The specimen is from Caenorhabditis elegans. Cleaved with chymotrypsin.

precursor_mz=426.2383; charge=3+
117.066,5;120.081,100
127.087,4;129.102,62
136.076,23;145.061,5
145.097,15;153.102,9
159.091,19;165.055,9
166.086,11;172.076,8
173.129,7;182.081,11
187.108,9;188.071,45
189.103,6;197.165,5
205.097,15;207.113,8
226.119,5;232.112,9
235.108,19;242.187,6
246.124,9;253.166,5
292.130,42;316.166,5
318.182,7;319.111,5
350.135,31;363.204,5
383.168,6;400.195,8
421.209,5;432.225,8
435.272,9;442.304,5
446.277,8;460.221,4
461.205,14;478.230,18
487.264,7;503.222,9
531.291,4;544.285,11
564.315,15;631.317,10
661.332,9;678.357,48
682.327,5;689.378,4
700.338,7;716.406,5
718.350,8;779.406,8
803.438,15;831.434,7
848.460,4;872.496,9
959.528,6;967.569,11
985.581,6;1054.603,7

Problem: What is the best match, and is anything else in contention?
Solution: SGSRDKSIKLW, probability 99%

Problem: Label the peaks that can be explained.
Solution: a2 = 117.07; b2 = 145.06; immonium W = 159.09; y1 = 205.10; b6^2+ = 316.17; y2 = 318.18; y3 = 446.28; b5 = 503.22; b6 = 631.32; b7-18 = 700.34; b7 = 718.35; a8 = 803.44; b8 = 831.43; y7-17 = 872.50; b9 = 959.53; b10-18 = 1054.60

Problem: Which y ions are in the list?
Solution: y1, y2 and y3.

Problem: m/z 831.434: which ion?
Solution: Identity of m/z 831.434: b8 - the first 8 residues (SGSRDKSI), charge 1+.